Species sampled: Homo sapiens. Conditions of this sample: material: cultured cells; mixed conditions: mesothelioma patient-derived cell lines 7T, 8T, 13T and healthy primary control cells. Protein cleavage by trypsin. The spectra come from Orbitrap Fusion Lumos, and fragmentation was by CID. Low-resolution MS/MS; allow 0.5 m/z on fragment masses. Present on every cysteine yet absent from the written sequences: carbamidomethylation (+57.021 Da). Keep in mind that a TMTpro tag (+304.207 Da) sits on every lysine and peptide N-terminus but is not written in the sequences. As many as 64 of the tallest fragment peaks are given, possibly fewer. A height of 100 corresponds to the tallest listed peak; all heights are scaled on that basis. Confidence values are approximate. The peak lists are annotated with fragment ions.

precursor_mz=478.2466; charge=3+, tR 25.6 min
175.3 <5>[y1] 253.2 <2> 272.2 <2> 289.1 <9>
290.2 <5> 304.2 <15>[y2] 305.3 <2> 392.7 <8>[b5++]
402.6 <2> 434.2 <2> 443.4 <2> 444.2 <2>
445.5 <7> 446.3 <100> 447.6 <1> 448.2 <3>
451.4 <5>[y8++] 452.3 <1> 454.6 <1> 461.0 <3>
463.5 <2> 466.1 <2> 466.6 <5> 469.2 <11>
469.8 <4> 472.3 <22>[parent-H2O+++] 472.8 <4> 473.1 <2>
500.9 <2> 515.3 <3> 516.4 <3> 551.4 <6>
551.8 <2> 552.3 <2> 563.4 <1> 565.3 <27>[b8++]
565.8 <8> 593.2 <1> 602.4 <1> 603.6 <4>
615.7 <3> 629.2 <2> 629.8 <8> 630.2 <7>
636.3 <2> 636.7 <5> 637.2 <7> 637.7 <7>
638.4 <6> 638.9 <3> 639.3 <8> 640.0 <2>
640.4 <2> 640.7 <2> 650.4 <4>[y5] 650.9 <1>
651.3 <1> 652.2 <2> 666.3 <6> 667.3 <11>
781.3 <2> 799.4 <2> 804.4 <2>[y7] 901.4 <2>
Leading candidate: RAPPGGCEER, confident, 99%
Elemental formula: C52[13C]7H98N18[15N]2O19S
Theoretical neutral mass: 1431.7213 Da
Bonds covered: 5 of 9
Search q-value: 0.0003
Precursor neutral mass: 1431.718 Da